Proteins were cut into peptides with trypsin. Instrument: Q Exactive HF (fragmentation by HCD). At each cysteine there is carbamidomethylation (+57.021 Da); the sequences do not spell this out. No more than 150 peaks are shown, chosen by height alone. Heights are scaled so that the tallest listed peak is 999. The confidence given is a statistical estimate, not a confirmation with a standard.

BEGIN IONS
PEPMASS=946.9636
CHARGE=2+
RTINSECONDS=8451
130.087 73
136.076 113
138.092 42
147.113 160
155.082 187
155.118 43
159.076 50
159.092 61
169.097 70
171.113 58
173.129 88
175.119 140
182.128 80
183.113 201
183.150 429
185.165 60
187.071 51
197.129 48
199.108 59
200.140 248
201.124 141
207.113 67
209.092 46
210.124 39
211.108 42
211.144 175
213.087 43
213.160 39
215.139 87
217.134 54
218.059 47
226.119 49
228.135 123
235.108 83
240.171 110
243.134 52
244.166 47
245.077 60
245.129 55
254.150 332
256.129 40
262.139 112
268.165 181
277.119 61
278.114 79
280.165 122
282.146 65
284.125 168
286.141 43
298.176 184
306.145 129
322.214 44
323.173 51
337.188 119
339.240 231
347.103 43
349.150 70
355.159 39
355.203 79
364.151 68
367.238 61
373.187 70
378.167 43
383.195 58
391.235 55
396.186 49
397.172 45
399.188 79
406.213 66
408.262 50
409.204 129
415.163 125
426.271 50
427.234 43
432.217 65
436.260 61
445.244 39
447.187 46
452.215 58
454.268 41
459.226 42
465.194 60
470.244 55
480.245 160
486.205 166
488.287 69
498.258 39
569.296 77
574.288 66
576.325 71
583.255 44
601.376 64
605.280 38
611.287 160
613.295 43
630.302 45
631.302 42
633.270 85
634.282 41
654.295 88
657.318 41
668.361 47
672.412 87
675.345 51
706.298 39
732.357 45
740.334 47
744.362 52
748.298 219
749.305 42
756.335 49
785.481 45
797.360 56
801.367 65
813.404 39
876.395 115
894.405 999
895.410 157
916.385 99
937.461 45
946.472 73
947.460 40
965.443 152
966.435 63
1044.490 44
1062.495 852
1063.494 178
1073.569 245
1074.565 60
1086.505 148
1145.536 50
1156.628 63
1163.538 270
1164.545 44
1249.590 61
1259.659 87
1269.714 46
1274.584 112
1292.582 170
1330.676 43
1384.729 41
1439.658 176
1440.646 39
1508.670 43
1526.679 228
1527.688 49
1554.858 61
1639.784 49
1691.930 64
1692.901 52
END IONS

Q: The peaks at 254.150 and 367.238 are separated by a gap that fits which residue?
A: A gap of 113.088 fits leucine or isoleucine (L/I), residue mass 113.084.

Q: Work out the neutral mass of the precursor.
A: 1891.913 Da, which is the difference m/z − 1.00728 multiplied by 2.

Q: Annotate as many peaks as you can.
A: 147.113 -> y(1) +K; 262.139 -> y(2) +D; 409.204 -> y(3) +F; 480.245 -> y(4) +A; 611.287 -> y(5) +M; 740.334 -> y(6) +E; 797.360 -> y(7) +G; 894.405 -> y(8) +P; 965.443 -> y(9) +A; 1062.495 -> y(10) +P; 1163.538 -> y(11) +T; 1292.582 -> y(12) +E; 1439.658 -> y(13) +F; 1526.679 -> y(14) +S; 1639.784 -> y(15) +L; 254.150 -> b(3) +VGP; 367.238 -> b(4) +L; 454.268 -> b(5) +S; 130.087 -> y(1)-NH3; 876.395 -> y(8)-H2O; 1044.490 -> y(10)-H2O; 1145.536 -> y(11)-H2O; 1274.584 -> y(12)-H2O; 1508.670 -> y(14)-H2O; 436.260 -> b(5)-H2O; 813.404 -> b(8)-H2O; 339.240 -> a(4); 426.271 -> a(5); 226.119 -> APG internal; 268.165 -> GPL internal; 280.165 -> PLS-H2O internal; 284.125 -> PGE internal; 298.176 -> PLS internal; 323.173 -> PAPG internal; 355.159 -> APGE internal; 364.151 -> SFE internal; 378.167 -> FET internal; 399.188 -> ETPA internal; 415.163 -> PGEM internal; 445.244 -> PLSF internal; 452.215 -> PAPGE internal; 486.205 -> PGEMA internal; 574.288 -> PLSFE internal; 583.255 -> PAPGEM internal; 633.270 -> PGEMAF internal; 895.410 -> y(8) isotope; 1063.494 -> y(10) isotope; 1164.545 -> y(11) isotope; 1527.688 -> y(14) isotope

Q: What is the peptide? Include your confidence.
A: VGPLSFETPAPGEMAFDK
Reliability: near certain, 99%

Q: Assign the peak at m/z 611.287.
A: The signal at m/z 611.287 is annotated y(5): the last 5 residues (MAFDK), charge 1+.

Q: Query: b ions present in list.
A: b3, b4 and b5.

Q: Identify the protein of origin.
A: AFG3-like protein spg-7 (spg-7, Q9N3T5, Caenorhabditis elegans), residues 655 to 672.